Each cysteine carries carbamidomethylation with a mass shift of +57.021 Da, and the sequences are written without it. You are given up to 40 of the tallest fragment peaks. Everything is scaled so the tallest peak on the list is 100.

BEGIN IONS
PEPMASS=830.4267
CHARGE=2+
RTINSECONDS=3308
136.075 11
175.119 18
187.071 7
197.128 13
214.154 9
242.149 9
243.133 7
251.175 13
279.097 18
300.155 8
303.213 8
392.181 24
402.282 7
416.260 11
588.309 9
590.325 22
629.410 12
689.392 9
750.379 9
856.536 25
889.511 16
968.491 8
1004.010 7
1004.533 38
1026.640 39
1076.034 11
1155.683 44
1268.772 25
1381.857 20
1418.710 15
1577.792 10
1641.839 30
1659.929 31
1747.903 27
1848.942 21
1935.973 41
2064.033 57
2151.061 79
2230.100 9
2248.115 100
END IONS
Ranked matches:
  QLDEK[+42.0106]DSLVSQLSR | 90%
Formula: C69H118N20O27 | Calculated monoisotopic mass: 1658.8475 Da | Mass error: -5.2 ppm | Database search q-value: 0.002 | Precursor neutral mass: 1658.839 Da | Order not shown by the fragments: Q1-L2, D3-K5, S7-L8, S10-S13
Assigned peaks:
  175.119 y_1
  590.325 y_5
  689.392 y_6
  889.511 y_8
  1004.533 y_9
  1418.710 y_12
  242.149 b_2
  214.154 a_2

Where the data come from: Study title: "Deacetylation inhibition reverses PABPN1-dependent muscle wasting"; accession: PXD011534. This one is from Mus musculus. Proteolysis: trypsin. Instrument of acquisition: Q Exactive.